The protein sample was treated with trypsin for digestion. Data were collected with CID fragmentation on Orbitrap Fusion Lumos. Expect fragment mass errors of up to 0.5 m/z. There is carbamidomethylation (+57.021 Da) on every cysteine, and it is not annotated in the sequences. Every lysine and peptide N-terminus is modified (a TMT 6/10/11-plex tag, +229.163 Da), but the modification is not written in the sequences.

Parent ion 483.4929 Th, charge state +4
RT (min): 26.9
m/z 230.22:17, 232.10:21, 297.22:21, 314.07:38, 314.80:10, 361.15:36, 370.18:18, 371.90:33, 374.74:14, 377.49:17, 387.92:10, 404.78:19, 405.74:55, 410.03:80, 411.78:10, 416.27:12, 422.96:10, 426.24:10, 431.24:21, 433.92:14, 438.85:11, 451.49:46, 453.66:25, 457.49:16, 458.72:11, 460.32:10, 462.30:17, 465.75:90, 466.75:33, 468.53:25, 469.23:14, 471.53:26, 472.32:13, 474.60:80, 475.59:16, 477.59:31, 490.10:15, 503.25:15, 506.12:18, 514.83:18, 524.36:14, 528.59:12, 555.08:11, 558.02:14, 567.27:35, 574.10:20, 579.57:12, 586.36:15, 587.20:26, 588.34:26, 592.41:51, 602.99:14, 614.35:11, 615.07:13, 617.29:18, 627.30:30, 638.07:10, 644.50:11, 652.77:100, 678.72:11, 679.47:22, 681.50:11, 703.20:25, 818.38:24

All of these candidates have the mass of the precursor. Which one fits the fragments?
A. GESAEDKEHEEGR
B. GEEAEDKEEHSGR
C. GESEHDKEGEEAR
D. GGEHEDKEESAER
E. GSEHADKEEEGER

(A)
Matched b and y ions stand at 21 for A, 6 for B, 9 for C, 8 for D and 8 for E.

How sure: secure
Peak identities: 232.10 = y2; 361.15 = y3; 490.10 = y4; 627.30 = y5; 371.90 = y7^3+; 615.07 = y8^2+; 679.47 = y9^2+; 416.27 = b2; 503.25 = b3; 818.38 = b6; 588.34 = b7^2+; 652.77 = b8^2+; 567.27 = b11^3+